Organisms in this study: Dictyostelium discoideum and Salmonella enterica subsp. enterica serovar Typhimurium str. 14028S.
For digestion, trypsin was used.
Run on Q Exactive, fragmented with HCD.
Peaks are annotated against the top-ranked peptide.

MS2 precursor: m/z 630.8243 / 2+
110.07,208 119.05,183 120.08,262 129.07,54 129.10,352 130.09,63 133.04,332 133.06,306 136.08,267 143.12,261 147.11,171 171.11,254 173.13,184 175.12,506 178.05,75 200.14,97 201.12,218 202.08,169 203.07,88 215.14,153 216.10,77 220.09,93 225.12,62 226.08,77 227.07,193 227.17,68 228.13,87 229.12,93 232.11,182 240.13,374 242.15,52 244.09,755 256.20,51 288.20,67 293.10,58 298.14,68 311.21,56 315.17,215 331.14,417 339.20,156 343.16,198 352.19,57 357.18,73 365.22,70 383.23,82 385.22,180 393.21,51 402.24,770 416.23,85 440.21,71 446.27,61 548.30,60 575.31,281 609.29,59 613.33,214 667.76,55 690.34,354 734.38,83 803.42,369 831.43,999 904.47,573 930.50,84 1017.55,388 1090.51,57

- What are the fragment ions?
  175.12 y1 | 446.27 y4 | 575.31 y5 | 690.34 y6 | 803.42 y7 | 904.47 y8 | 1017.55 y9 | 244.09 b2 | 357.18 b3 | 393.21 y7-H2O^2 | 226.08 b2-H2O | 227.07 b2-NH3 | 440.21 b4-H2O | 216.10 a2

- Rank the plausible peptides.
  DQLTIDESIAR
Chance of being right: 99%

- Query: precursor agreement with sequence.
  Theoretical m/z 630.8251; mass error -1.3 ppm.

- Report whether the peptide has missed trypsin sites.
  None were missed.

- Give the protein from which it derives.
  ABC transporter C family member 8 (abcC8, Q54P13, Dictyostelium discoideum), residues 1131 to 1141.